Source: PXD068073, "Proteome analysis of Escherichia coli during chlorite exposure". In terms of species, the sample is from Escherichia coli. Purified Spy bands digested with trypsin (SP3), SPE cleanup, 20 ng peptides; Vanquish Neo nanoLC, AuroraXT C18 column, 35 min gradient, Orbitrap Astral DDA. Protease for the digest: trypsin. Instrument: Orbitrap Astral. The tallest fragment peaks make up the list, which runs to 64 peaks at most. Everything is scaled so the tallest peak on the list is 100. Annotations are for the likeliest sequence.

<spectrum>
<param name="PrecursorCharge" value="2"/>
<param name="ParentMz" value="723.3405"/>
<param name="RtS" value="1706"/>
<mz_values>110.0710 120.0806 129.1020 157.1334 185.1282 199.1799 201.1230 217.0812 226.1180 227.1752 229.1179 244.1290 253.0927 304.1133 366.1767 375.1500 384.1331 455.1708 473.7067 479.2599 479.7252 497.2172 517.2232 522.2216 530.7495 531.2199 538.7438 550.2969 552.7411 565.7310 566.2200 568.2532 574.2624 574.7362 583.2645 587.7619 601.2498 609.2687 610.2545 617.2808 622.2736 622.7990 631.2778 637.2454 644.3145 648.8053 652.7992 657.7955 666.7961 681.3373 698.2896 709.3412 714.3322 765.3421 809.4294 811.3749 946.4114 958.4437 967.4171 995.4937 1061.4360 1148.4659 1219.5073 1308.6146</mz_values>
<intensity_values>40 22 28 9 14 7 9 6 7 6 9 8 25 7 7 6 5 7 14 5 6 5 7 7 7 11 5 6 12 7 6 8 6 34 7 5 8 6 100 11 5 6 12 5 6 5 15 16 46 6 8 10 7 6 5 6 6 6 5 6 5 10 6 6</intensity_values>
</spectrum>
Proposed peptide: unknown